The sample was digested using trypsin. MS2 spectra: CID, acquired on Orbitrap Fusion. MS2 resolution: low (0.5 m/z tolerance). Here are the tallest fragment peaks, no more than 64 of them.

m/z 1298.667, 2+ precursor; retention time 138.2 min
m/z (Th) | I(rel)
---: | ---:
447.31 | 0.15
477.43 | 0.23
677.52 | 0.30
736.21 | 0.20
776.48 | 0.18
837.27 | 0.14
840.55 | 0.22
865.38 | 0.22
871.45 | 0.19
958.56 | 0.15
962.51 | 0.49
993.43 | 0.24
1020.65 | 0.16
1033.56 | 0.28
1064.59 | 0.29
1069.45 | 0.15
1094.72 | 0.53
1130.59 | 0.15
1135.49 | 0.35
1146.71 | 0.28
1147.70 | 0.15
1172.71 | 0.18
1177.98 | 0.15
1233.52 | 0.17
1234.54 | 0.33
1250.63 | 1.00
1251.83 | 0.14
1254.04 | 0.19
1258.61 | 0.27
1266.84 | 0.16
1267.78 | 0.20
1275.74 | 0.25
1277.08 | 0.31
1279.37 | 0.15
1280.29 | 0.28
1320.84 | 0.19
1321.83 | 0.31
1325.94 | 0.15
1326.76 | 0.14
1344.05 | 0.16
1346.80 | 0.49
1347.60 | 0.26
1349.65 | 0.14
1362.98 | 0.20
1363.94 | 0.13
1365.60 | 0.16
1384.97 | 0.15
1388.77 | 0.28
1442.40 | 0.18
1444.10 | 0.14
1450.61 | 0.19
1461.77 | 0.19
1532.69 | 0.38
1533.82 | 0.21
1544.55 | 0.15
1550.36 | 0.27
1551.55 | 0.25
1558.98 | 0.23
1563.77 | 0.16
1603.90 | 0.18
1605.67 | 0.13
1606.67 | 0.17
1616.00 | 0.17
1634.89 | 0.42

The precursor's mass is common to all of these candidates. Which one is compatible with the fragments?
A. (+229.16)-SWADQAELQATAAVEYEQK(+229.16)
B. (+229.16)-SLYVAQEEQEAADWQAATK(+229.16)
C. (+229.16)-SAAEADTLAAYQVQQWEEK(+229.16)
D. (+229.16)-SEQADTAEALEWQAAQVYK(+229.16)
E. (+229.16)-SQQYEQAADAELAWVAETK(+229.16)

Answer: E ((+229.16)-SQQYEQAADAELAWVAETK(+229.16)).

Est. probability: 99%
Fragment annotation: 477.43 (y2) | 677.52 (y4) | 736.21 (b4) | 776.48 (y5) | 865.38 (b5) | 962.51 (y6) | 993.43 (b6) | 1033.56 (y7) | 1064.59 (b7) | 1135.49 (b8) | 1146.71 (y8) | 1147.70 (y8 iso1) | 1233.52 (b9-NH3) | 1250.63 (b9) | 1275.74 (y9) | 1321.83 (b10) | 1346.80 (y10) | 1450.61 (b11) | 1461.77 (y11) | 1532.69 (y12) | 1533.82 (y12 iso1) | 1563.77 (b12) | 1603.90 (y13) | 1634.89 (b13)